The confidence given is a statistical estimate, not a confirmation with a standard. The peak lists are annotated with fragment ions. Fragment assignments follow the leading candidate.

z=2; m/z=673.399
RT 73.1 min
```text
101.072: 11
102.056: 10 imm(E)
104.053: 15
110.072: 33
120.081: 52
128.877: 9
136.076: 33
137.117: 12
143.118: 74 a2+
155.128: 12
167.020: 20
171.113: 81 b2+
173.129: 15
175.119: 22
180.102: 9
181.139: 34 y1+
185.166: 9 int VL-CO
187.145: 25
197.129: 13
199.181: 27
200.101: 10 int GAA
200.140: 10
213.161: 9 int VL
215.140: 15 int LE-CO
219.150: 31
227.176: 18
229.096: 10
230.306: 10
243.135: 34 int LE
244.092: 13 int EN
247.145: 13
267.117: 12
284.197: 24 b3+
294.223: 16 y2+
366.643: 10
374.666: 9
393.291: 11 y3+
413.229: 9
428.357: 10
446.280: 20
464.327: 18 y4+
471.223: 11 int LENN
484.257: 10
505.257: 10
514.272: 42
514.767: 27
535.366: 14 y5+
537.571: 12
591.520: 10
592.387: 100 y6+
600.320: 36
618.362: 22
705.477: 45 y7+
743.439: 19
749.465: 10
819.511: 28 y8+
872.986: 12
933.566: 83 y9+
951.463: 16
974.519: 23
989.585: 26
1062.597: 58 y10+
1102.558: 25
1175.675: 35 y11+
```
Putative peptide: AVLENNLGAAVLR[Label:13C(6)]
Estimated confidence: very strong
Other candidates: n/a
Formula: C52[13C]6H102N18O18
Monoisotopic mass: 1344.7821 Da
Explained intensity: 49%
Backbone bonds with an ion: 11 of 12
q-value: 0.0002

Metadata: This one is from Homo sapiens. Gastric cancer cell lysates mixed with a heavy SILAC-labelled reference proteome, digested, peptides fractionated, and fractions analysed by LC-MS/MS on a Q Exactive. Recorded for this sample: strain: SNU-16; material: cells; health: stomach cancer; fraction: fraction 6. Proteolytic enzyme: trypsin. Measured on Q Exactive (HCD).